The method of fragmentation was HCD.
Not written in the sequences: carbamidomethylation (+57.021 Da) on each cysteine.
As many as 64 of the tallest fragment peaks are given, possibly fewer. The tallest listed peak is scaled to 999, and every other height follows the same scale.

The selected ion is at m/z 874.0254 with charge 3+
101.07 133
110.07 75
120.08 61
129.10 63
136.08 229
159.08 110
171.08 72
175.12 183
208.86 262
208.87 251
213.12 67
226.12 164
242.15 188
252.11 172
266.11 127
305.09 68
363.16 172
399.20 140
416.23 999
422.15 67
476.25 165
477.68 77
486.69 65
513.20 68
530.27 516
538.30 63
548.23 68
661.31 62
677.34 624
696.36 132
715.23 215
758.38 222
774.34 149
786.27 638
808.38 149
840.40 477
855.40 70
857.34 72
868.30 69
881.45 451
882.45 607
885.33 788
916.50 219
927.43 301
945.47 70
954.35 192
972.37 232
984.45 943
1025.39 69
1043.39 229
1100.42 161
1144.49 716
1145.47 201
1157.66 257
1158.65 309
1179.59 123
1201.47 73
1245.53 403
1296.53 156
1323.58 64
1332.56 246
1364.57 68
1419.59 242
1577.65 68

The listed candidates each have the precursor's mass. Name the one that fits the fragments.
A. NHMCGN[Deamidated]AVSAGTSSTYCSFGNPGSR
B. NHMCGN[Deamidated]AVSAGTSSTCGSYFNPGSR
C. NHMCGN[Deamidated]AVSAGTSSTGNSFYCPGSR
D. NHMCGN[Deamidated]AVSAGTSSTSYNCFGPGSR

The peptide is NHMCGN[Deamidated]AVSAGTSSTCGSYFNPGSR (B).

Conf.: almost certain
Peak annotations:
y1	175.12
y4	416.23
y5	530.27
y6	677.34
y7	840.40
y8	927.43
y9	984.45
y10	1144.49
y11	1245.53
y12	1332.56
y13	1419.59
y15	1577.65
b2	252.11
b6	715.23
b7	786.27
b8	885.33
b9	972.37
b9++	486.69
b10	1043.39
b11	1100.42
b12	1201.47
y4-NH3	399.20
b8-NH3	868.30
b9-H2O	954.35
b9-H2O++	477.68
b10-H2O	1025.39
b10-H2O++	513.20
a8	857.34
internal-SA	159.08
internal-CGS	305.09
imm. H	110.07
imm. F	120.08
imm. Y	136.08